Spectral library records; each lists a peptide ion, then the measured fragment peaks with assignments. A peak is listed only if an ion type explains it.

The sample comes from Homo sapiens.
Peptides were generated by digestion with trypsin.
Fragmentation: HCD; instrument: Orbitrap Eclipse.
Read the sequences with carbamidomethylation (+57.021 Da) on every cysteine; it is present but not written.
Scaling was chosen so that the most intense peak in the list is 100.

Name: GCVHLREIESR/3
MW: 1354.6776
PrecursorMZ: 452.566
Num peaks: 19
110.071 11 imm. H
175.118 8 y1
190.064 12 a2
215.139 27 internal EI-CO
218.059 37 b2
237.135 8 internal VH
243.134 15 internal EI
262.151 39 y2
347.194 19 y8+++
362.190 5 b6++
391.195 11 y3
395.215 14 y6++
433.560 12 y10+++
504.274 5 y4
511.774 8 y8-NH3++
520.287 100 y8++
569.822 90 y9++
633.323 10 y5
885.484 8 y7-NH3
Match confidence: 99%

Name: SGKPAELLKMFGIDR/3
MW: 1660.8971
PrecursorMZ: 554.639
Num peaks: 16
120.080 100 imm. F
145.061 7 b2
175.119 17 y1
273.156 5 b3
298.140 9 internal PAE
411.225 12 internal PAEL
460.252 12 y4
524.311 8 internal PAELL
607.322 32 y5
611.341 6 y10++
683.375 13 b7
695.385 62 y12++
738.363 37 y6
796.460 13 b8
866.463 18 y7
979.552 19 y8
Match confidence: 99%

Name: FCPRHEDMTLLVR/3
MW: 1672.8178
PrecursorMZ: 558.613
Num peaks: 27
110.071 2 imm. H
120.081 24 imm. F
175.119 6 y1
254.161 2 internal PR
274.186 3 y2
280.111 5 a2
308.106 9 b2
387.271 6 y3
471.697 9 b7++
500.356 7 y4
509.591 4 y12+++
520.261 2 internal PRHE
537.217 3 b8++
552.942 5 p-NH3+++
578.736 2 b9-H2O++
579.238 2 b9-H2O++ isotope
587.744 2 b9++
601.402 10 y5
635.289 6 internal PRHED
674.859 3 y11-H2O++
683.866 100 y11++
698.313 2 b5
732.442 9 y6
763.881 14 y12++
847.467 6 y7
976.502 3 y8
1113.578 3 y9
Match confidence: 99%

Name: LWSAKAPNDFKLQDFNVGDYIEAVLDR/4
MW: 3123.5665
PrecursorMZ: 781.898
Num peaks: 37
120.080 4 imm. F
136.075 43 imm. Y
175.118 17 y1
243.134 4 internal IE
272.124 4 internal VGD
272.176 12 a2
290.146 9 y2
300.170 19 b2
377.143 5 internal NDF
387.204 4 b3
403.229 21 y3
440.230 6 b4-H2O
458.236 5 b4
502.298 26 y4
573.336 45 y5
586.335 5 b5
657.372 15 b6
684.361 8 y6-H2O
702.378 100 y6
807.914 5 b14++
815.460 36 y7
823.411 10 y21+++
881.440 5 b15++
938.470 26 b16++
978.523 13 y8
983.494 7 b9
987.996 6 b17++
989.492 4 y17-NH3++
1016.508 4 b18++
1065.029 4 b19-H2O++
1074.029 37 b19++
1093.549 10 y9
1112.542 4 b10-H2O
1130.560 5 b10
1132.564 5 y10-H2O
1150.573 38 y10
1155.563 11 b20++
Match confidence: 99%